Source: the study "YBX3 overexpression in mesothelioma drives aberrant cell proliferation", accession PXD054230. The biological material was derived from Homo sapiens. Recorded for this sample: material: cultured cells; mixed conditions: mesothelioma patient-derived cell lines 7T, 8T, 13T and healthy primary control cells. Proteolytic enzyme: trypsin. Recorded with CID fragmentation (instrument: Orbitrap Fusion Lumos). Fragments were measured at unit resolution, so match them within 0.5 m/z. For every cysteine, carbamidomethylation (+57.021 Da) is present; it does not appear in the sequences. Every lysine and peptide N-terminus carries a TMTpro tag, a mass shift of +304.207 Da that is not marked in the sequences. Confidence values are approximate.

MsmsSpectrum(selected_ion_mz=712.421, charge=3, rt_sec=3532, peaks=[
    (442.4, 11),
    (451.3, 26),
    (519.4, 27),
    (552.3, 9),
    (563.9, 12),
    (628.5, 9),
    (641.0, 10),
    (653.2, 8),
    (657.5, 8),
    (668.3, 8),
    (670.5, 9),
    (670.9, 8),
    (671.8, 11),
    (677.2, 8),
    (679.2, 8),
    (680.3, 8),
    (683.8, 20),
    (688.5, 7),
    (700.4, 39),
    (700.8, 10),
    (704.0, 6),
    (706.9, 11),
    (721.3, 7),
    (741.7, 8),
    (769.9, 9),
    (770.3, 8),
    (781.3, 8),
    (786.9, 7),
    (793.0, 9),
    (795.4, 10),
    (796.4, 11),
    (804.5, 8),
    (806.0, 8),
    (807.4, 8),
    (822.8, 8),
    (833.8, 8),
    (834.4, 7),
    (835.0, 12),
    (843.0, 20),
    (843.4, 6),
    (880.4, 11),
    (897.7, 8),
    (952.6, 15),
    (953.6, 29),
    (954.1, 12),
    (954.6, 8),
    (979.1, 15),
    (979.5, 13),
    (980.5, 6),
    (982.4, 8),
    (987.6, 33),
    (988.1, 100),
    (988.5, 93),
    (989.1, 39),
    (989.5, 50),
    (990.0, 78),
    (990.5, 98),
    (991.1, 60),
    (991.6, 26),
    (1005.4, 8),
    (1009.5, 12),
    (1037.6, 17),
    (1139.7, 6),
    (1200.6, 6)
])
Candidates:
1. YEAIVEENKK (0.90)
Formula: C78[13C]21H162N16[15N]6O28 | Bonds covered: 7 of 9 | Neutral mass: 2134.241 Da
Explained peaks: 442.4 y2 2+; 451.3 y1; 563.9 y4 2+; 628.5 y5 2+; 668.3 b3; 769.9 y8 2+; 781.3 b4; 843.0 b9 2+; 880.4 b5; 1009.5 b6